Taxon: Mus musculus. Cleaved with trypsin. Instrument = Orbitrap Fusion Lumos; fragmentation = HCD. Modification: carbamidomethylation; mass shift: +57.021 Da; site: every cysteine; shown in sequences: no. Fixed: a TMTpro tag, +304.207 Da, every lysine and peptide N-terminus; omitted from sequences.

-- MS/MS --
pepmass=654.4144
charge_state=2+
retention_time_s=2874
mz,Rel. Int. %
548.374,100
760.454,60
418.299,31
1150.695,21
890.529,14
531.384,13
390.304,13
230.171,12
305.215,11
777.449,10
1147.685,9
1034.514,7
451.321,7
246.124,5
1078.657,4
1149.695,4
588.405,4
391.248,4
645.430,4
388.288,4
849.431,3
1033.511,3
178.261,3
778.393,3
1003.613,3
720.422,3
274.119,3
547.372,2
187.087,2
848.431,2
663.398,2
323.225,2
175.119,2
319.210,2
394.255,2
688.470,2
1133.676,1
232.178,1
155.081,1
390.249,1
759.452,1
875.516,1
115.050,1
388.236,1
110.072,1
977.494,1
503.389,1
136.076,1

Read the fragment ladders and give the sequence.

For the precursor at m/z 654.4144 in charge state 2+, the neutral mass is 1306.814 Da.

Beginning at water plus a proton (19.018), read the y ions from the C-terminus:
y1 451.321: +432.303 = K(+304.21)
y2 548.374: +97.053 = P
y3 663.398: +115.024 = D
y4 720.422: +57.024 = G
y5 777.449: +57.027 = G
y6 890.529: +113.080 = L/I
What remains between the final y ion and the whole peptide (MH+)? 417.29 = L/I with the terminal +304.21

b ladder from the N-terminus, baseline proton = 1.007:
b1 418.299: +417.292 = L/I with the terminal +304.21
b2 531.384: +113.085 = L/I
b3 588.405: +57.021 = G
b4 645.430: +57.025 = G
b5 760.454: +115.024 = D
From: last b ion; to: whole peptide (MH+ - H2O); difference: 529.36 = a gap that could be K(+304.21) + P

The peptide ILGGDPK is the match, with a theoretical mass of 1306.811 Da. Telling L from I takes more than these masses.

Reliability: very strong, 99%
Labelled peaks: 451.321 y1 +K, 548.374 y2 +P, 663.398 y3 +D, 720.422 y4 +G, 777.449 y5 +G, 890.529 y6 +L, 418.299 b1 +I, 531.384 b2 +L, 588.405 b3 +G, 645.430 b4 +G, 760.454 b5 +D, 390.304 a1, 503.389 a2, 115.050 int GG, 305.215 cleaved tag